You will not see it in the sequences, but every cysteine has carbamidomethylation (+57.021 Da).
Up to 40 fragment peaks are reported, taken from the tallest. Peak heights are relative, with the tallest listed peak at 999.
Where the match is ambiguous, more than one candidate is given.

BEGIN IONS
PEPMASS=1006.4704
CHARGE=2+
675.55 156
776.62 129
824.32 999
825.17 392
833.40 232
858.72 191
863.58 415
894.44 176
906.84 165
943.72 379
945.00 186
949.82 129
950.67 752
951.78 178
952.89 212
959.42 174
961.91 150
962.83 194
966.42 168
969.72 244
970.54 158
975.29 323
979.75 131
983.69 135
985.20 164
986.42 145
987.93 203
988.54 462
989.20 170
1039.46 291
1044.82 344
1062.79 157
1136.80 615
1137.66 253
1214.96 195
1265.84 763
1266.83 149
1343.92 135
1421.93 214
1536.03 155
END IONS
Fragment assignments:
675.55: y7+
776.62: y8+
858.72: b8-H2O+
863.58: y9+
906.84: y17++
950.67: y10+
951.78: y10+ isotope
1062.79: b9+
1136.80: y11+
1137.66: y11+ isotope
1265.84: y12+
1266.83: y12+ isotope
1421.93: y14+
1536.03: y15+
Assignment: ISFENGVEWSSTGGEASVR [99%]
Chemical formula: C86H130N24O32
Calculated monoisotopic mass: 2010.9283 Da
Precursor mass error: -1.0 ppm
Explained intensity: 40%
Bonds covered: 9 of 18
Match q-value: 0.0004

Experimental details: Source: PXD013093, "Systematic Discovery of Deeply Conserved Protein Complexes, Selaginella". Sample species: Selaginella moellendorffii. The sample: run type: fraction series; material: green tissue; extract: native protein extract, size exclusion chromatography; fraction: SEC fraction 30. Peptides were generated by digestion with trypsin. Spectrometer: Orbitrap Fusion Lumos. Fragment tolerance: 0.5 m/z.